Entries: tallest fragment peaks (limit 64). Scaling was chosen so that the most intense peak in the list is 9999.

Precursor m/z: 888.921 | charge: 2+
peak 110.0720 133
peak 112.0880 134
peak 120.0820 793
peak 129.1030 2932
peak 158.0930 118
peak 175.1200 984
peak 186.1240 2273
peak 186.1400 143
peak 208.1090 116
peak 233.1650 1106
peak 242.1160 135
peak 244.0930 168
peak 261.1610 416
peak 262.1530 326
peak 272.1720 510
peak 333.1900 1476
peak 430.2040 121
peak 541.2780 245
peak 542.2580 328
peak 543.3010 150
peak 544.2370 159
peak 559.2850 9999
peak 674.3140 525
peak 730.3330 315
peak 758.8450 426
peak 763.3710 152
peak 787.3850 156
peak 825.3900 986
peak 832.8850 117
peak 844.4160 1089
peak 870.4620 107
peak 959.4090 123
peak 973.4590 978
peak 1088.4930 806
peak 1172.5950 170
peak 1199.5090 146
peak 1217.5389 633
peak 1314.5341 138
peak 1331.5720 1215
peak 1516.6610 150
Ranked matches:
1) IFGKNEDEGLDPEASR	confident, 99%
PTMs: none | Formula: C75H117N21O29 | Theoretical neutral mass: 1775.8326 Da | Share of listed intensity explained: 81% | Backbone bonds with an ion: 13 of 15 | From protein: 5-oxoprolinase (NCU04569, V5INS7) | Protein positions: 440-455 | Organism: Neurospora crassa | Observed mass: 1775.827 Da
Fragment annotation: y5 at 559.2850, internal GK at 186.1240, y3 at 333.1900, y12 at 1331.5720, a2 at 233.1650, y8 at 844.4160, y1 at 175.1200, y9 at 973.4590, y10 at 1088.4930, imm. F at 120.0820, y11 at 1217.5389, y6 at 674.3140, y14++ at 758.8450, b2 at 261.1610, y5-NH3 at 542.2580, y2 at 262.1530, y13++ at 730.3330, y5-H2O at 541.2780, internal NE at 244.0930, y7 at 787.3850, b5-NH3 at 543.3010, y14 at 1516.6610, y11-H2O at 1199.5090, y12-NH3 at 1314.5341, imm. R-NH3 at 112.0880, y1-NH3 at 158.0930

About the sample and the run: The sample under study is from Neurospora crassa. Sample details: strain: FGSC 2489; genotype: wild type; medium: Vogel's salts, pre-grown on 2% sucrose; treatment: D-xylose; dose: 2 mM; time: 2 minute. Cleavage enzyme: trypsin. Measurements were performed with Q Exactive as the instrument.